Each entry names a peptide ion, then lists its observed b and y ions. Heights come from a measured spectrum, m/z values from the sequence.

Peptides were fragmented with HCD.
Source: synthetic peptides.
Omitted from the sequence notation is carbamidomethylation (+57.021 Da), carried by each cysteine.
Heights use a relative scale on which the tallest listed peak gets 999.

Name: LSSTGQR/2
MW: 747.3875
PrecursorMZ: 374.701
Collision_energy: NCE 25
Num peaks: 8
175.119 40 y1
201.123 240 b2
274.643 20 y5++
303.178 20 y2
360.199 150 y3
461.247 170 y4
548.279 999 y5
635.311 919 y6

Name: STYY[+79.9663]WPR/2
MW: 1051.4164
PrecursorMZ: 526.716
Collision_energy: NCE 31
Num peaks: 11
175.119 130 y1
189.087 200 b2
272.172 250 y2
352.150 10 b3
432.676 380 y5++
458.251 290 y3
483.199 50 y6++
595.180 20 b4
701.281 799 y4
864.344 999 y5
965.392 30 y6

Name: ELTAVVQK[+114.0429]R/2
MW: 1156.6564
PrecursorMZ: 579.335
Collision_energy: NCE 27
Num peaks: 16
175.119 110 y1
243.134 200 b2
344.182 70 b3
372.230 70 y5++
407.748 40 y6++
415.219 130 b4
417.257 100 y2
458.272 140 y7++
514.287 120 b5
514.814 30 y8++
545.315 480 y3
613.356 40 b6
644.384 999 y4
743.452 569 y5
814.489 420 y6
915.537 470 y7

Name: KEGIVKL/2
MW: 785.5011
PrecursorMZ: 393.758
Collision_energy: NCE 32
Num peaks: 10
132.102 954 y1
258.145 272 b2
260.197 999 y2
315.166 45 b3
359.265 227 y3
428.250 409 b4
527.319 545 b5
529.371 227 y5
655.414 182 b6
658.413 318 y6

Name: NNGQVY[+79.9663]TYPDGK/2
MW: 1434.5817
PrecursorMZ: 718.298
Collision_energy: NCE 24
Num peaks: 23
147.113 30 y1
204.134 200 y2
229.093 360 b2
286.115 120 b3
319.161 80 y3
414.173 200 b4
416.214 999 y4
511.715 60 y8++
513.242 160 b5
575.744 80 y9++
579.277 250 y5
604.255 100 y10++
661.277 200 y11++
680.325 290 y6
756.271 30 b6
857.319 50 b7
923.355 799 y7
1020.382 110 b8
1022.423 729 y8
1150.482 80 y9
1207.503 579 y10
1232.462 60 b10
1289.483 30 b11

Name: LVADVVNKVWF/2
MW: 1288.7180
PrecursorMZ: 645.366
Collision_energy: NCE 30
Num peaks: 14
166.086 350 y1
213.160 999 b2
284.197 50 b3
352.166 180 y2
498.292 80 b5
539.290 30 y9++
579.329 60 y4
597.361 40 b6
693.372 70 y5
792.440 50 y6
839.499 140 b8
938.567 420 b9
1077.573 170 y9
1124.646 50 b10

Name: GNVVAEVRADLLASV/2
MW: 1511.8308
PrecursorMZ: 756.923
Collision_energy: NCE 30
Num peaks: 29
118.086 160 y1
172.072 739 b2
205.118 999 y2
271.140 959 b3
276.155 200 y3
370.208 220 b4
389.239 50 y4
441.246 90 b5
502.324 10 y5
506.265 70 b10++
562.807 200 b11++
570.288 60 b6
619.349 90 b12++
654.867 80 b13++
669.357 20 b7
698.383 20 b14++
825.458 110 b8
844.489 130 y8
896.495 60 b9
943.557 170 y9
1011.522 360 b10
1072.600 220 y10
1124.606 619 b11
1143.637 649 y11
1237.690 579 b12
1242.705 360 y12
1308.727 500 b13
1341.774 20 y13
1395.759 20 b14

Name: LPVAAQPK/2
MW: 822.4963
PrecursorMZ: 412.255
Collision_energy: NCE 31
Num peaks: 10
147.113 10 y1
211.144 110 b2
244.166 350 y2
310.213 20 b3
355.713 999 y7++
372.224 30 y3
443.261 100 y4
514.298 789 y5
613.367 539 y6
710.420 220 y7

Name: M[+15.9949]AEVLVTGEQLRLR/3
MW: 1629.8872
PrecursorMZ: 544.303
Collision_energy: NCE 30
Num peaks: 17
175.119 70 y1
219.080 360 b2
288.203 20 y2
343.227 40 y5++
348.122 260 b3
436.259 70 y7++
447.191 60 b4
486.783 320 y8++
536.317 659 y9++
560.275 20 b5
592.859 989 y10++
642.393 919 y11++
685.447 10 y5
706.915 999 y12++
742.433 370 y13++
871.511 80 y7
972.559 20 y8

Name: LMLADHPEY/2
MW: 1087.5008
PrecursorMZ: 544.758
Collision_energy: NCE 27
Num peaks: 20
182.081 50 y1
245.132 639 b2
311.124 90 y2
330.635 20 y5++
358.216 320 b3
366.153 40 y6++
389.699 100 b7++
408.177 230 y3
422.695 569 y7++
429.253 30 b4
488.216 40 y8++
544.280 100 b5
545.235 250 y4
660.262 240 y5
681.339 60 b6
731.299 999 y6
778.392 40 b7
844.384 999 y7
907.434 20 b8
975.424 200 y8

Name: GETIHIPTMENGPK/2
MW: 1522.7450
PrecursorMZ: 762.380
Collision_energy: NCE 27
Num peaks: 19
187.071 20 b2
244.166 20 y2
288.119 80 b3
301.187 20 y3
401.203 30 b4
415.230 50 y4
437.210 10 y8++
538.262 290 b5
544.273 20 y5
562.282 160 y10++
618.824 40 y11++
651.346 430 b6
669.348 70 y12++
675.313 10 y6
776.361 10 y7
873.413 999 y8
986.498 240 y9
1123.556 190 y10
1280.594 10 b12

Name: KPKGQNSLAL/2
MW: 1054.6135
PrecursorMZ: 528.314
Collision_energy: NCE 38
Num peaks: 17
132.102 999 y1
203.139 959 y2
226.155 609 b2
316.223 20 y3
327.190 50 b6++
354.250 130 b3
370.706 320 b7++
411.271 30 b4
427.248 90 b8++
462.767 40 b9++
539.330 170 b5
653.373 210 b6
740.405 619 b7
830.473 30 y8
853.489 390 b8
924.526 170 b9
927.526 40 y9